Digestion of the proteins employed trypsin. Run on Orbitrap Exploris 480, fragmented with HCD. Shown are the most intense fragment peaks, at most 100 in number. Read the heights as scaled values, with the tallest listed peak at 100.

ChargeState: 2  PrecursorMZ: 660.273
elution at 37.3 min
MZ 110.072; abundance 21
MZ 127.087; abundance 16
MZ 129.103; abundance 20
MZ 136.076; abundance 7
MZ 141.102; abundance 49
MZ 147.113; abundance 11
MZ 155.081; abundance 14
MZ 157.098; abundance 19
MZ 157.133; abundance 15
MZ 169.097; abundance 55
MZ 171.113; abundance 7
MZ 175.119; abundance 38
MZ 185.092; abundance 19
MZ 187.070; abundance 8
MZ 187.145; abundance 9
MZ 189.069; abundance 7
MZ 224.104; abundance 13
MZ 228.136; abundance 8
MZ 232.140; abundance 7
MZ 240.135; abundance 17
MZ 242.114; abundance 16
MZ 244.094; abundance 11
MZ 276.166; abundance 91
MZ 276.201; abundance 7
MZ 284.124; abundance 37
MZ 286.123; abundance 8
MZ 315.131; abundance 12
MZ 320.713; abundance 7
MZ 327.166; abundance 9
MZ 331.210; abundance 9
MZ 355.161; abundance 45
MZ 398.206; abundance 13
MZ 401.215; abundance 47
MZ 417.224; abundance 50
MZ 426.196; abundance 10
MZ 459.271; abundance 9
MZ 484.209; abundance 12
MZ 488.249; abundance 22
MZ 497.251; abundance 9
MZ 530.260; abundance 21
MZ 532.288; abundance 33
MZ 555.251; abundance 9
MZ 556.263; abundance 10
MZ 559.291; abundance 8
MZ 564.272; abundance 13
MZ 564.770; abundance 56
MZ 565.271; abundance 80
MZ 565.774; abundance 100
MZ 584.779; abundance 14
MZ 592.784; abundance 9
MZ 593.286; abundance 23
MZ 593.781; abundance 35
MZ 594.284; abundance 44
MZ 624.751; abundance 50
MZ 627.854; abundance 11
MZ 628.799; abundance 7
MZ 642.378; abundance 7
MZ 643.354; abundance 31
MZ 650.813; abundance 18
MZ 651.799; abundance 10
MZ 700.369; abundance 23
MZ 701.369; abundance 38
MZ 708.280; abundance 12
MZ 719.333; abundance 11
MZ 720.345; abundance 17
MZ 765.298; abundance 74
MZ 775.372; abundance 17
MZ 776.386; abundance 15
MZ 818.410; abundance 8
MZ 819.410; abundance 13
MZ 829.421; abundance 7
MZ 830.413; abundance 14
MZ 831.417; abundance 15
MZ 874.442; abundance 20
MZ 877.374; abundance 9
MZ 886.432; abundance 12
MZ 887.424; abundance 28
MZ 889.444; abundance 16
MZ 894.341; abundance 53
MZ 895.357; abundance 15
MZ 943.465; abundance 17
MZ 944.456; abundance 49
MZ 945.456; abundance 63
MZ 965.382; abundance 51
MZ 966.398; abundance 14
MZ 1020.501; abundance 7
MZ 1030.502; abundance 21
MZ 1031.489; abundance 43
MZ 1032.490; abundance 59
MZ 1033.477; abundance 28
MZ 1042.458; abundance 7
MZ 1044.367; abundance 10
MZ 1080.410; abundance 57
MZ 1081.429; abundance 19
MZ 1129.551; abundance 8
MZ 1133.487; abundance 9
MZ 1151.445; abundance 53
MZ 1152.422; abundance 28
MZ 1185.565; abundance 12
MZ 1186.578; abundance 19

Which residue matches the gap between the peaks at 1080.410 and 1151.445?
The residue mass of alanine (A) is 71.037, which matches the gap of 71.035.

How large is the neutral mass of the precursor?
1318.531 Da. Working: subtract the proton mass 1.00728 from the m/z, then multiply by 2.

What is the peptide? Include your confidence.
  APADAEGC[+45.9877]APDTR [near certain]

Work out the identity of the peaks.
276.166 y2+ | 765.298 y7+ | 1080.410 y10+ | 169.097 b2+ | 1151.445 y11+ | 894.341 y8+ | 965.382 y9+ | 624.751 y12++ | 141.102 a2+ | 355.161 b4+ | 175.119 y1+ | 284.124 internal-PAD | 488.249 y4+ | 240.135 b3+ | 398.206 a5+ | 708.280 y6+ | 426.196 b5+ | 1044.367 b11+ | 327.166 a4+

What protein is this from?
Ring finger protein 149 (Rnf149, D3ZI66), residues 81 to 93.

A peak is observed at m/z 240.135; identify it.
What appears at m/z 240.135 is b3+, namely the first 3 residues (APA), charge 1+.

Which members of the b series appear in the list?
b2, b3, b4, b5 and b11.

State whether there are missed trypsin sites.
Zero missed sites.